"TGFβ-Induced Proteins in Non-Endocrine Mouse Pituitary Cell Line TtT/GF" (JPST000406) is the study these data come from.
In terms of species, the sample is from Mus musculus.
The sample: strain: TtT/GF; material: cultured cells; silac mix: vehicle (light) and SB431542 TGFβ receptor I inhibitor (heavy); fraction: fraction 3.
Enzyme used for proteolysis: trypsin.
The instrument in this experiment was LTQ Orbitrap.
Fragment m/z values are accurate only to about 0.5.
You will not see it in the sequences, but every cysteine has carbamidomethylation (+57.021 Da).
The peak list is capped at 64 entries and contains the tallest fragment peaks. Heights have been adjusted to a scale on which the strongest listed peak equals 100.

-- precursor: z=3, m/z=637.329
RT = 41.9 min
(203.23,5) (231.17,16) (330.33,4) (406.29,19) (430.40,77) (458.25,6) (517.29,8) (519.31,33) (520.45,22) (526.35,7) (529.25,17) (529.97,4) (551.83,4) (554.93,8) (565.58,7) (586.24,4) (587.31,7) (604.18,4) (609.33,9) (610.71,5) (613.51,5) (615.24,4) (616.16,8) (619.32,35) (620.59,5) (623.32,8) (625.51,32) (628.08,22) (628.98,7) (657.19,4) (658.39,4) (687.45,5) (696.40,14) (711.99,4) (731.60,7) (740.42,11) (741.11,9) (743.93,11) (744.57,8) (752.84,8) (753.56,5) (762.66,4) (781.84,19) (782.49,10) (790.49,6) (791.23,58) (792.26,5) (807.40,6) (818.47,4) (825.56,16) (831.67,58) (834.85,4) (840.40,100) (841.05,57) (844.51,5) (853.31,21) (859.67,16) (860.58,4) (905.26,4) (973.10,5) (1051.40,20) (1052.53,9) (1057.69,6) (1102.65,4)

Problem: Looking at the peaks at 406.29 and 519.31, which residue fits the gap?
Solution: The difference is 113.02, which corresponds to leucine or isoleucine (L/I), residue mass 113.08.

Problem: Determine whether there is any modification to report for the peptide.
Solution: Yes. What should be reported: a heavy SILAC label on R17.

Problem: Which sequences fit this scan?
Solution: TEVTGDHIPTPQDLPQR[Label:13C(6)] - 99%

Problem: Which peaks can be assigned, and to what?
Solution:
| m/z | ion |
|---|---|
| 406.29 | y3 |
| 519.31 | y4 |
| 859.67 | y7 |
| 430.40 | y7++ |
| 1057.69 | y9 |
| 529.25 | y9++ |
| 711.99 | y12++ |
| 791.23 | y14++ |
| 840.40 | y15++ |
| 905.26 | y16++ |
| 231.17 | b2 |
| 330.33 | b3 |
| 853.31 | b8 |
| 1051.40 | b10 |
| 526.35 | b10++ |
| 696.40 | b13++ |
| 752.84 | b14++ |
| 781.84 | y14-H2O++ |
| 831.67 | y15-H2O++ |
| 743.93 | b14-H2O++ |
| 203.23 | a2 |
| 740.42 | b7 or y13++ |
| 860.58 | y7 isotope |
| 1052.53 | b10 isotope |

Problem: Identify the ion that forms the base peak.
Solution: Assignment for m/z 840.40: y15++, i.e. the last 15 residues (VTGDHIPTPQDLPQR), charge 2+.

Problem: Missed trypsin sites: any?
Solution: Zero.

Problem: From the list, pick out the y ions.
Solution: y3, y4, y7, y9, y12, y14, y15 and y16.

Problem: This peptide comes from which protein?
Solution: cAMP-regulated phosphoprotein 19 (Arpp19, P56212), residues 85 to 101.